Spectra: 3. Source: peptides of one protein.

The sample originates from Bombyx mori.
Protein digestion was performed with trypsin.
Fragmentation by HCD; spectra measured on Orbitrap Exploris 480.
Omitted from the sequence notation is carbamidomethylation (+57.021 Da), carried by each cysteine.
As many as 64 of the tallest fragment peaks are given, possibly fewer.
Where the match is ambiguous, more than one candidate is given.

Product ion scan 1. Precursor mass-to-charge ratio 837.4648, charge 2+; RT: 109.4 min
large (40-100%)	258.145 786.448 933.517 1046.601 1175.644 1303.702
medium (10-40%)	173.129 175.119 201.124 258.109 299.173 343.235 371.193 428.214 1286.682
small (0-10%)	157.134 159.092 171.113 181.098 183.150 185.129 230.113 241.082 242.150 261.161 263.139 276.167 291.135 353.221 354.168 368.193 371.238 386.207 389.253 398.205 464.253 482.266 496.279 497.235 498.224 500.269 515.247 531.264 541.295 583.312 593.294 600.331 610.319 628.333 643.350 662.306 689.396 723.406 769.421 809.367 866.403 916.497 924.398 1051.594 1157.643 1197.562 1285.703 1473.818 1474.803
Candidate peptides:
1. SIGIQEIFPSNVLTR 99%
Peaks accounted for: 175.119 y1 +R | 276.167 y2 +T | 389.253 y3 +L | 689.396 y6 +SNV | 786.448 y7 +P | 933.517 y8 +F | 1046.601 y9 +I | 1175.644 y10 +E | 1303.702 y11 +Q | 1473.818 y13 +GI | 201.124 b2 +SI | 258.145 b3 +G | 628.333 b6 +IQE | 371.238 y3-H2O | 769.421 y7-NH3 | 916.497 y8-NH3 | 1157.643 y10-H2O | 1286.682 y11-NH3 | 643.350 y11-H2O++ | 353.221 b4-H2O | 482.266 b5-NH3 | 610.319 b6-H2O | 723.406 b7-H2O | 173.129 a2 | 171.113 internal IG | 230.113 internal QE-CO | 242.150 internal IQ | 258.109 internal QE | 261.161 internal IF | 299.173 internal GIQ | 371.193 internal IQE | 398.205 internal PSNV | 428.214 internal GIQE

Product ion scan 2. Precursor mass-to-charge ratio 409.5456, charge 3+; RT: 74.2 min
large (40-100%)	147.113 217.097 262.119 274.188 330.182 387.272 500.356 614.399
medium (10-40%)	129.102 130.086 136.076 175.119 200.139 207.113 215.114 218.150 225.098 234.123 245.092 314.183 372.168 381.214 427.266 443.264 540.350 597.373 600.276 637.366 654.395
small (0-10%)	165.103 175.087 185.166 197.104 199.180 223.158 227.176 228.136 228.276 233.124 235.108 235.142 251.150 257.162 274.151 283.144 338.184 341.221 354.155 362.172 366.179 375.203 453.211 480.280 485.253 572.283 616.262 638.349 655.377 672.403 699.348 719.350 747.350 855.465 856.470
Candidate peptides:
1. FSHLDFVYAK 99%
Peaks accounted for: 147.113 y1 +K | 218.150 y2 +A | 381.214 y3 +Y | 480.280 y4 +V | 314.183 y5++ +F | 855.465 y7 +LD | 235.108 b2 +FS | 372.168 b3 +H | 485.253 b4 +L | 600.276 b5 +D | 747.350 b6 +F | 129.102 y1-H2O | 130.086 y1-NH3 | 200.139 y2-H2O | 217.097 b2-H2O | 354.155 b3-H2O | 234.123 b4-H2O++ | 207.113 a2 | 572.283 a5 | 719.350 a6 | 338.184 internal SHL | 362.172 internal DFV | 366.179 internal HLD | 453.211 internal SHLD | 136.076 immonium Y | 856.470 y7 isotope

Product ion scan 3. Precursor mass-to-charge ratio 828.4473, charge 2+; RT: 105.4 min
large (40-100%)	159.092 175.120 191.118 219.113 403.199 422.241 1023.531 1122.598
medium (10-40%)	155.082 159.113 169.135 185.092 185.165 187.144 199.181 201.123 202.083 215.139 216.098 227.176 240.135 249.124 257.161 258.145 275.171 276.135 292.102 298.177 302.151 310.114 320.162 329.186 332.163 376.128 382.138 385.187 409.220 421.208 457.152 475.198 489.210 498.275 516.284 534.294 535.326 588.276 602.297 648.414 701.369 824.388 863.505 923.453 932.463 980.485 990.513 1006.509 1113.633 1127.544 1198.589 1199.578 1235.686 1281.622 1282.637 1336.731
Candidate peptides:
1. AFTTLVCSQLIFQK 99%
Peaks accounted for: 275.171 y2 +QK | 422.241 y3 +F | 535.326 y4 +I | 648.414 y5 +L | 863.505 y7 +SQ | 1023.531 y8 +C | 1122.598 y9 +V | 1235.686 y10 +L | 1336.731 y11 +T | 219.113 b2 +AF | 320.162 b3 +T | 421.208 b4 +T | 534.294 b5 +L | 257.161 y2-H2O | 258.145 y2-NH3 | 1006.509 y8-NH3 | 302.151 b3-H2O | 403.199 b4-H2O | 516.284 b5-H2O | 191.118 a2 | 187.144 internal TL-CO | 199.181 internal LI-CO | 215.139 internal TL | 216.098 internal SQ | 227.176 internal LI | 249.124 internal FT | 276.135 internal FQ | 376.128 internal CSQ | 475.198 internal VCSQ | 489.210 internal CSQL

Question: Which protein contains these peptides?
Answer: Partial AB-hydrolase lipase domain-containing protein (A0A8R2M2D3).

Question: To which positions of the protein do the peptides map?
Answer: SIGIQEIFPSNVLTR (283-297), AFTTLVCSQLIFQK (298-311), FSHLDFVYAK (430-439).

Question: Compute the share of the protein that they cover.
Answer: A total of 39 of 457 residues (9%).